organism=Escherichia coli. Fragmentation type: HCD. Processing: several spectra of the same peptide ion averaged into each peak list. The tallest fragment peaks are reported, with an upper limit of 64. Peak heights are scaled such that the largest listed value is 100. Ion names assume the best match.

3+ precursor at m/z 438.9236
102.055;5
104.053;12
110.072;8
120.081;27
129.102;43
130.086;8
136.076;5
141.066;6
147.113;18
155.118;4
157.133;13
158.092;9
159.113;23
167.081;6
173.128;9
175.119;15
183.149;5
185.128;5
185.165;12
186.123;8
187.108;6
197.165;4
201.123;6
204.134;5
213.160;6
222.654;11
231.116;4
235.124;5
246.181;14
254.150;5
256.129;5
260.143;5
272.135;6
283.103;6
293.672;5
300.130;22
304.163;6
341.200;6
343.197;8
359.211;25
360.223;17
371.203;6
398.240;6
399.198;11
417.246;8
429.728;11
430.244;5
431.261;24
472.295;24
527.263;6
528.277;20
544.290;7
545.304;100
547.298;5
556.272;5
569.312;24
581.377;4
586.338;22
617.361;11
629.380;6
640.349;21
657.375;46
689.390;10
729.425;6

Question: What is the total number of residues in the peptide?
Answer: 12 amino acid residues.

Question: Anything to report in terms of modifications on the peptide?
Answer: No modifications to list.

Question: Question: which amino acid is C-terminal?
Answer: Lysine [K].

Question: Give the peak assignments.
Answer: [(147.113, "y1 +K"), (246.181, "y2 +V"), (360.223, "y3 +N"), (431.261, "y4 +A"), (545.304, "y5 +N"), (729.425, "y7 +AL"), (260.143, "b2 +KM"), (359.211, "b3 +V"), (472.295, "b4 +I"), (586.338, "b5 +N"), (293.672, "b5 2+"), (657.375, "b6 +A"), (129.102, "y1-H2O"), (130.086, "y1-NH3"), (343.197, "y3-NH3"), (528.277, "y5-NH3"), (341.200, "b3-H2O"), (569.312, "b5-NH3"), (640.349, "b6-NH3"), (629.380, "a6"), (157.133, "AL-CO internal"), (185.128, "AL internal"), (185.165, "VI-CO internal"), (213.160, "VI internal"), (231.116, "MV internal"), (300.130, "NAN internal"), (398.240, "VINA internal"), (399.198, "NANV internal"), (104.053, "imm(M)")]

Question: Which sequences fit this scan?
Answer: KMVINALNANVK, 99%

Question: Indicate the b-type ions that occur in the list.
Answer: b2, b3, b4, b5 and b6.

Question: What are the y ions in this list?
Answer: y1, y2, y3, y4, y5 and y7.

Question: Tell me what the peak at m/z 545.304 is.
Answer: Identity of m/z 545.304: y5 - the last 5 residues (NANVK), charge 1+.